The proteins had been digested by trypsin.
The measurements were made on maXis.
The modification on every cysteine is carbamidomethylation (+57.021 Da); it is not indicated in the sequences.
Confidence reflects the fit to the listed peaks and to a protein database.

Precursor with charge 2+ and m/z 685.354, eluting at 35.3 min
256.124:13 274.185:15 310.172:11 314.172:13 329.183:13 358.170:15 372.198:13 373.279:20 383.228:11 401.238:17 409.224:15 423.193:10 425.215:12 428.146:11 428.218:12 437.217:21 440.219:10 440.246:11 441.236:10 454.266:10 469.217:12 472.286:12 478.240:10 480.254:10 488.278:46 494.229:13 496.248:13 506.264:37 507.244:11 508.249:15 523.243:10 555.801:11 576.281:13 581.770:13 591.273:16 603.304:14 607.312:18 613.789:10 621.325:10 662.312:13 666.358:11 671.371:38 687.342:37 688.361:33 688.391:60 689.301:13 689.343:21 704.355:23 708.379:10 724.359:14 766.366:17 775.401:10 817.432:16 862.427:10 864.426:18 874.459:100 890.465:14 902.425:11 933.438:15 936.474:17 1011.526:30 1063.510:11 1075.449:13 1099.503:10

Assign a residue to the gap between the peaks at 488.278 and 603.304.
Between the peaks lies a gap of 115.026, matching aspartate (D), for which the residue mass is 115.027.

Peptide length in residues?
It contains 13 residues.

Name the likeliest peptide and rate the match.
TASVHGLTDIAER (99%)

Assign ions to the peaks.
314.172 is internal IAE; 358.170 is y3-NH3; 409.224 is y7(2+); 478.240 is b5-H2O; 488.278 is y4; 496.248 is b5; 506.264 is y9(2+); 555.801 is y10(2+); 603.304 is y5; 666.358 is b7; 687.342 is y6-NH3; 704.355 is y6; 817.432 is y7; 864.426 is b9-H2O; 874.459 is y8; 1011.526 is y9

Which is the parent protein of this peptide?
Coatomer subunit alpha-2 (At2g21390, Q9SJT9), residues 763 to 775 (shared; other genes: 1).

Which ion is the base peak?
It is y8 at m/z 874.459: the last 8 residues (GLTDIAER), charge 1+.